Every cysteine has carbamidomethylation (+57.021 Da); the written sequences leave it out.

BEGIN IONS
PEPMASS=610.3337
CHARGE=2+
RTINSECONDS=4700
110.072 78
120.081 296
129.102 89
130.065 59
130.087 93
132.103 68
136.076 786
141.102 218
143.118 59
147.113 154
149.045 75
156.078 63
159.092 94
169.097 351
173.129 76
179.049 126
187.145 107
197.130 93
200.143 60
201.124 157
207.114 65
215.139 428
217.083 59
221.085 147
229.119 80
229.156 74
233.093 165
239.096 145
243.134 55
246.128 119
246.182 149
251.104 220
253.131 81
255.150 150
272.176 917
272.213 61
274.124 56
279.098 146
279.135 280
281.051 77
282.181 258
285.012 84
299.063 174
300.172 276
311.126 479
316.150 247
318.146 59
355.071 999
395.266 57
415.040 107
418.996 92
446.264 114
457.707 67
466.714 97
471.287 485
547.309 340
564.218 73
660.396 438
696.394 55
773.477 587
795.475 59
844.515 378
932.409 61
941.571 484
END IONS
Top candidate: YDPALITAEVK [99%]
PTMs: none
Chemical formula: C56H90N12O18
Monoisotopic mass: 1218.6496 Da
Precursor error: +2.7 ppm
Bonds covered: 8 of 10
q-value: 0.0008
Observed mass: 1218.653 Da
Fragment annotation: 136.076 = imm. Y; 773.477 = y7; 471.287 = y9(2+); 941.571 = y9; 660.396 = y6; 844.515 = y8; 547.309 = y5; 282.181 = PAL internal; 251.104 = a2; 147.113 = y1; 246.182 = y2; 279.098 = b2; 446.264 = y4; 130.087 = y1-NH3; 129.102 = y1-H2O; 229.156 = y2-NH3; 395.266 = PALI internal

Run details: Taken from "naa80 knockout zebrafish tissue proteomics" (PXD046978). The sample under study is from Danio rerio. The sample: material: gut; genotype: wild type. The proteins underwent trypsin digestion. Instrument and fragmentation method: Orbitrap Exploris 480, HCD.